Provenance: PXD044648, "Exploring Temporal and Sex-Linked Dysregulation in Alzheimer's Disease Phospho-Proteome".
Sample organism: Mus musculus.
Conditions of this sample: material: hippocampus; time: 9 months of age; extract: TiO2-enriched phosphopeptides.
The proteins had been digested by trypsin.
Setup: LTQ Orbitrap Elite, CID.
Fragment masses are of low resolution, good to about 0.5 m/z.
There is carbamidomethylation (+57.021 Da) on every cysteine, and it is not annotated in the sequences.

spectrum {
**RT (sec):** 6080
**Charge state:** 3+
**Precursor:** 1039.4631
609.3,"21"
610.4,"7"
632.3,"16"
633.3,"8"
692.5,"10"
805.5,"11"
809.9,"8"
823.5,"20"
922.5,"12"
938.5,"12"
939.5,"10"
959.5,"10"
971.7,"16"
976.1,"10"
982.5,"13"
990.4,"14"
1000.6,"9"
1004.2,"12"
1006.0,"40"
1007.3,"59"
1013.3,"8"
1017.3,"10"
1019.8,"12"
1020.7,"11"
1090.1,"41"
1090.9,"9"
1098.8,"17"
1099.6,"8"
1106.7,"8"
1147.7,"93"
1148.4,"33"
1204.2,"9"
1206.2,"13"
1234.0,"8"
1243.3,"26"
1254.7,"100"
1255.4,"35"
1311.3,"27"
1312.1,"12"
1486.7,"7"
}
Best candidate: ADLPVITIDPAS(ph)PQS(ph)PES(ph)VDLVNEELK
Confidence in the match: 90%
Modifications: phosphorylation on S12, phosphorylation on S15 and phosphorylation on S18; Monoisotopic mass: 3115.3692 Da; Precursor mass error: -0.6 ppm; Bonds covered: 10 of 26; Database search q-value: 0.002; Species: Mus musculus; Stretches of unproven order: A1-V5, P10-A11, P13-Q14, S15-V19, D20-V22, N23-K27
Peak annotations: b_6 (609.3) | b_6+i (610.4) | y_5 (632.3) | y_5+i (633.3) | b_7-H2O (692.5) | b_8-H2O (805.5) | y_13^2 (809.9) | b_8 (823.5) | y_15^2 (922.5) | b_9 (938.5) | y_8 (959.5) | y_16^2 (1006.0) | precursor-H3PO4^3 (1007.3) | y_18^2 (1090.1) | b_11 (1106.7) | y_19^2 (1147.7) | y_20^2 (1204.2) | b_22-H2O^2 (1234.0) | b_22^2 (1243.3) | y_21^2 (1254.7) | b_12-H2O (1255.4) | y_22^2 (1311.3)